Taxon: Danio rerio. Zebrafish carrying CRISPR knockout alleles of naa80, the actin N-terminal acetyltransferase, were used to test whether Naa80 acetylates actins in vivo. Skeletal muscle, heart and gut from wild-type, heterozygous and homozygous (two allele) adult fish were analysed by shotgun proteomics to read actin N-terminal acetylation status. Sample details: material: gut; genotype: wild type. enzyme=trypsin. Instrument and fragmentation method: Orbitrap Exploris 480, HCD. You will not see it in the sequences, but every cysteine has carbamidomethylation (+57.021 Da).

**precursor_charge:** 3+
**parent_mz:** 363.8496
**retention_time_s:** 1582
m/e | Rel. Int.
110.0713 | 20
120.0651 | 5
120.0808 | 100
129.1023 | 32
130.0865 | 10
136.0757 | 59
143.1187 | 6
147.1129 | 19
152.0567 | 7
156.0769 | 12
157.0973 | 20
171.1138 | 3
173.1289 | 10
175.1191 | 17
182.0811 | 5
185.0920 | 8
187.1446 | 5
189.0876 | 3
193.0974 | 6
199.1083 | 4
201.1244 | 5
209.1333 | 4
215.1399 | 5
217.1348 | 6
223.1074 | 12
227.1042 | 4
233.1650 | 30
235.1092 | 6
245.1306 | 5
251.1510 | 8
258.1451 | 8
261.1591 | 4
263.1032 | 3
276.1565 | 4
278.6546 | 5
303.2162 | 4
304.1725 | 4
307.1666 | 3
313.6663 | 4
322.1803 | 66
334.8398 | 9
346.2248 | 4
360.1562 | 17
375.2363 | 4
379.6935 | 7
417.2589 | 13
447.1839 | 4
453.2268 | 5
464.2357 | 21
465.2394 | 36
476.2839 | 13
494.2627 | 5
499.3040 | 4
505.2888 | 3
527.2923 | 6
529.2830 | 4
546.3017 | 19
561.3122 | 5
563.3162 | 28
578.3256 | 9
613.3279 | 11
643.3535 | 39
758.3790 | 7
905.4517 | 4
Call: SPFDPENKR
Confidence: high, 99%
Close rivals: none
Mass error: +1.7 ppm | Explained intensity: 42% | Backbone bonds with an ion: 8 of 8 | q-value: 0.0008 | Protein: Sarcosine dehydrogenase, mitochondrial isoform X1 (sardh, A0AC58GJ37) | Position in protein: 902-910 | Taxon: Danio rerio
Ion assignments: 120.0808 = imm F | 157.0973 = a2 | 175.1191 = y1 | 185.0920 = b2 | 209.1333 = y3++ | 303.2162 = y2 | 313.6663 = y5-NH3++ | 322.1803 = y5++ | 334.8398 = y8+++ | 360.1562 = internal PFD | 379.6935 = y6++ | 417.2589 = y3 | 447.1839 = b4 | 453.2268 = y7++ | 546.3017 = y4 | 643.3535 = y5 | 758.3790 = y6 | 905.4517 = y7